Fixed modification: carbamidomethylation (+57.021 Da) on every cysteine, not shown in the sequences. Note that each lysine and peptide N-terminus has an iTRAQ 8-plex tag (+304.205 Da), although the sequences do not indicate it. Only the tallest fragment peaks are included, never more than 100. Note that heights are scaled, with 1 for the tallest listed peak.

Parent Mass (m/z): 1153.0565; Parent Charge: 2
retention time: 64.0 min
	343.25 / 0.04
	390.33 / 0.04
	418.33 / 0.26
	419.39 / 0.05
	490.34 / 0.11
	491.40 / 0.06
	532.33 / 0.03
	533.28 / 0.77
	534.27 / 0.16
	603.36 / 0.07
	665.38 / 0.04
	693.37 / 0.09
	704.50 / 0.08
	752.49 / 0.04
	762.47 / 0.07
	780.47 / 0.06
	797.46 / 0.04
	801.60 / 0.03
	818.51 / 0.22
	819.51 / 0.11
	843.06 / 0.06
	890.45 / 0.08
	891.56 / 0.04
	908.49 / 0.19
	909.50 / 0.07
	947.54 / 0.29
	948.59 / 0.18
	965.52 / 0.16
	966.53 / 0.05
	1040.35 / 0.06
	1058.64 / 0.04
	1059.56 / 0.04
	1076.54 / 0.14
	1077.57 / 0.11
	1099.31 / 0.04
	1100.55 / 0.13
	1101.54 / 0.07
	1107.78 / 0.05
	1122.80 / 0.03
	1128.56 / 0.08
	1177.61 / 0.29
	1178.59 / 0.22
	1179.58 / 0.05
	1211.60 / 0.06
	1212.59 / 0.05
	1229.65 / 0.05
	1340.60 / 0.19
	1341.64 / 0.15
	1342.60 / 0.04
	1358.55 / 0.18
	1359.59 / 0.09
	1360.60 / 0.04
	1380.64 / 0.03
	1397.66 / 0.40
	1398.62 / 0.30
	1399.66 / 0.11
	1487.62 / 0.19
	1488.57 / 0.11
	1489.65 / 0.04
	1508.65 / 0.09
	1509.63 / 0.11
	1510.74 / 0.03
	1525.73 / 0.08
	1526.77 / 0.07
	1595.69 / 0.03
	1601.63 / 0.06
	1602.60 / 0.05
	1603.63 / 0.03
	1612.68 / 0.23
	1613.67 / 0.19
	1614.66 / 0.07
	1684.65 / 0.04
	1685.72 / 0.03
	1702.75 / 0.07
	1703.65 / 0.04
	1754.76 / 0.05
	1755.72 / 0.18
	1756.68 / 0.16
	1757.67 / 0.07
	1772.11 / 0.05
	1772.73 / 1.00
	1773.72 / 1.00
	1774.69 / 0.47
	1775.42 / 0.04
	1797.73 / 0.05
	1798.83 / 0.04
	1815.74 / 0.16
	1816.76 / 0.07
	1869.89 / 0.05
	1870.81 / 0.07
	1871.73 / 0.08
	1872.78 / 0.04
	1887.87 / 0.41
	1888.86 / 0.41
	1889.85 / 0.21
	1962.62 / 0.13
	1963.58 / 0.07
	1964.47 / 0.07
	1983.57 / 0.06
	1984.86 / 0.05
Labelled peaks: [(343.25, "y3 +APR"), (490.34, "y4 +F"), (603.36, "y5 +I"), (704.50, "y6 +T"), (818.51, "y7 +N"), (1076.54, "y9 +EE"), (1177.61, "y10 +T"), (1340.60, "y11 +Y"), (1397.66, "y12 +G"), (1525.73, "y13 +Q"), (1612.68, "y14 +S"), (1772.73, "y15 +C"), (1887.87, "y16 +D"), (418.33, "b1 +L"), (533.28, "b2 +D"), (693.37, "b3 +C"), (780.47, "b4 +S"), (908.49, "b5 +Q"), (965.52, "b6 +G"), (1128.56, "b7 +Y"), (1229.65, "b8 +T"), (1358.55, "b9 +E"), (1487.62, "b10 +E"), (1601.63, "b11 +N"), (1702.75, "b12 +T"), (1815.74, "b13 +I"), (1058.64, "y9-H2O"), (1380.64, "y12-NH3"), (1508.65, "y13-NH3"), (1595.69, "y14-NH3"), (1754.76, "y15-H2O"), (1755.72, "y15-NH3"), (1869.89, "y16-H2O"), (1870.81, "y16-NH3"), (762.47, "b4-H2O"), (890.45, "b5-H2O"), (1211.60, "b8-H2O"), (1684.65, "b12-H2O"), (1797.73, "b13-H2O"), (390.33, "a1"), (665.38, "a3"), (752.49, "a4"), (1100.55, "a7"), (947.54, "y8 or b6-H2O"), (419.39, "b1 isotope"), (534.27, "b2 isotope"), (819.51, "y7 isotope"), (909.50, "b5 isotope"), (966.53, "b6 isotope"), (1077.57, "y9 isotope"), (1178.59, "y10 isotope"), (1359.59, "b9 isotope"), (1398.62, "y12 isotope"), (1488.57, "b10 isotope"), (1526.77, "y13 isotope"), (1602.60, "b11 isotope"), (1613.67, "y14 isotope"), (1703.65, "b12 isotope"), (1756.68, "y15-NH3 isotope"), (1773.72, "y15 isotope"), (1816.76, "b13 isotope"), (1871.73, "y16-NH3 isotope"), (1888.86, "y16 isotope")]
What it could be: {"LDCSQGYTEENTIFAPR": "99%"}
Monoisotopic mass: 2304.0999 Da; Cleavages seen: 14 of 16; Order not fixed by the main ion series: A15-R17

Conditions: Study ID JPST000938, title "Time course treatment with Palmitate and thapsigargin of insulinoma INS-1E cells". Taxon: Rattus rattus. Experimental condition: material: INS-1E insulinoma cells; strain: INS-1E. Digested with trypsin. Recorded with CID fragmentation (instrument: LTQ Orbitrap Velos). Fragment tolerance: 0.5 m/z.